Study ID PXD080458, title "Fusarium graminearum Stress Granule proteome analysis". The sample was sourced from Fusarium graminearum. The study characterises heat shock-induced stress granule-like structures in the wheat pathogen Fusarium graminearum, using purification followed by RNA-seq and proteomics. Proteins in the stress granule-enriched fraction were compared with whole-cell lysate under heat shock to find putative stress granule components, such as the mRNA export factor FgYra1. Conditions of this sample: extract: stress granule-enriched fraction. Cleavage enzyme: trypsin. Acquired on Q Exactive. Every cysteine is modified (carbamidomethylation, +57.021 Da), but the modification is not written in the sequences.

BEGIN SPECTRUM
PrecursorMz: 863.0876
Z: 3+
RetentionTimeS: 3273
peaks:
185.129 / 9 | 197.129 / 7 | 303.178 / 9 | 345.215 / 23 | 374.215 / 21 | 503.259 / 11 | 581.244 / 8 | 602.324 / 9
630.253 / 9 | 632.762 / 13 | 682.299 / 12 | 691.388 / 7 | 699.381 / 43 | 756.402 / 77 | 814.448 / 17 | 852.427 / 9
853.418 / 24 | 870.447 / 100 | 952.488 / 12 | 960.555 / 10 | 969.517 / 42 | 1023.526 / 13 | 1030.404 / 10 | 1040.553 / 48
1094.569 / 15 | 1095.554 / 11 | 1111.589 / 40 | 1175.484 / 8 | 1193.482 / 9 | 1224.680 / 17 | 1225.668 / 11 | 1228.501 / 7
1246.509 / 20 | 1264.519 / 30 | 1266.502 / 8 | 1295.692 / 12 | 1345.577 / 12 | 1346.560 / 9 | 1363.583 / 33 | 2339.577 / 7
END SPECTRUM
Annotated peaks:
internal IA: 185.129
internal PV: 197.129
y2: 303.178
y3: 374.215
y4: 503.259
y5: 602.324
y6: 699.381
y7: 756.402
y8-H2O: 852.427
y8-NH3: 853.418
y8: 870.447
y9-NH3: 952.488
y9: 969.517
y10-NH3: 1023.526
b11: 1030.404
y10: 1040.553
y11-NH3: 1094.569
y11: 1111.589
b12-H2O: 1175.484
b12: 1193.482
y12: 1224.680
b13-H2O: 1246.509
b13: 1264.519
b14-H2O: 1345.577
b14: 1363.583
Suggested sequence: SDGSATFSYGGYAVIAAVNGPVEAQR (99%)
Modifications: none | Theoretical neutral mass: 2586.2350 Da | Explained intensity: 79% | Bonds covered: 14 of 25 | Protein match: Exoribonuclease phosphorolytic domain-containing protein (FUG_LOCUS257789, A0A2H3G415) | Position in protein: 17-42 | Observed mass: 2586.241 Da | Order not fixed by the main ion series: S1-G11, Q25-R26